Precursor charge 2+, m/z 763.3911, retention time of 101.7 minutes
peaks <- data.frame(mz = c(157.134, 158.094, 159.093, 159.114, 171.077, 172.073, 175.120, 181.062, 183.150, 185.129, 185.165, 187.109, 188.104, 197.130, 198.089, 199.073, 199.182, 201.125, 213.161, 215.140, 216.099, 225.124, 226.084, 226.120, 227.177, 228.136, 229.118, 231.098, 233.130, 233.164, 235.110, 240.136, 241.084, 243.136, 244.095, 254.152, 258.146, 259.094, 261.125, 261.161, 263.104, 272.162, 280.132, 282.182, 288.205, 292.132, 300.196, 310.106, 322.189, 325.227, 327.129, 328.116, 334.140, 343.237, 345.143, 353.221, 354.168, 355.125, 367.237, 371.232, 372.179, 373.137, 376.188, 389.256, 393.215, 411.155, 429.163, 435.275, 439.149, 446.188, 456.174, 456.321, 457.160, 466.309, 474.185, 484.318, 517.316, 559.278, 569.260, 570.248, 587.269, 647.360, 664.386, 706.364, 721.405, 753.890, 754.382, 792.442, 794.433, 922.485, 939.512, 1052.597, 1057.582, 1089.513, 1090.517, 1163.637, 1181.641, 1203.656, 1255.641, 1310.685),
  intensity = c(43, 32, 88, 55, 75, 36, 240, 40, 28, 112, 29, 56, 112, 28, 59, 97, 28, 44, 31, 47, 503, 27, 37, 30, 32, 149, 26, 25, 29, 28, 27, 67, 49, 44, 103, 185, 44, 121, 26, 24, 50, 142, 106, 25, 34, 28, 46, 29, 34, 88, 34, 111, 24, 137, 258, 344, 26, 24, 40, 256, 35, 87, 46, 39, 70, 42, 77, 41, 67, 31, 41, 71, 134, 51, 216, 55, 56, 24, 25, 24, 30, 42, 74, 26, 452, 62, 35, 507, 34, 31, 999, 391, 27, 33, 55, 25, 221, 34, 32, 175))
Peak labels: 939.512 = y8, 792.442 = y7, 216.099 = b2, 721.405 = y6, 1052.597 = y9, 345.143 = b3, 175.120 = y1, 1181.641 = y10, 474.185 = b4, 1310.685 = y11, 457.160 = b4-NH3, 259.094 = int EE, 188.104 = a2, 328.116 = b3-NH3, 244.095 = int NE, 199.073 = b2-NH3, 373.137 = int NEE, 664.386 = y5, 198.089 = b2-H2O, 517.316 = y4, 241.084 = int EE-H2O, 215.140 = int TL, 243.136 = int EI, 647.360 = y5-NH3, 456.174 = b4-H2O, 389.256 = y3, 226.084 = int NE-H2O, 372.179 = int EEI, 754.382 = precursor-H2O^2, 288.205 = y2, 327.129 = b3-H2O, 158.094 = y1-NH3, 922.485 = y8-NH3, 587.269 = b5, 197.130 = int TL-H2O, 225.124 = int EI-H2O, 354.168 = int EEI-H2O, 1163.637 = y10-H2O, 569.260 = b5-H2O, 231.098 = int EE-CO, 570.248 = b5-NH3, 261.161 = int IF, 355.125 = int NEE-H2O, 559.278 = a5
Proposed peptide: TNEEIFAGFQTLR
Assignment confidence: secure
Mods: none; Calculated monoisotopic mass: 1524.7573 Da; Intensity explained: 62%; Backbone bonds with an ion: 11 of 12; Source protein: Prefoldin subunit 2 (101744616, A0A8R1WHI3); Residues: 12-24; Precursor neutral mass: 1524.768 Da

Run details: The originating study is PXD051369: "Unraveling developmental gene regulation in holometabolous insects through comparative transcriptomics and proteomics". Sample origin: Bombyx mori. The protease used was trypsin. Which instrument and fragmentation? Orbitrap Exploris 480 and HCD.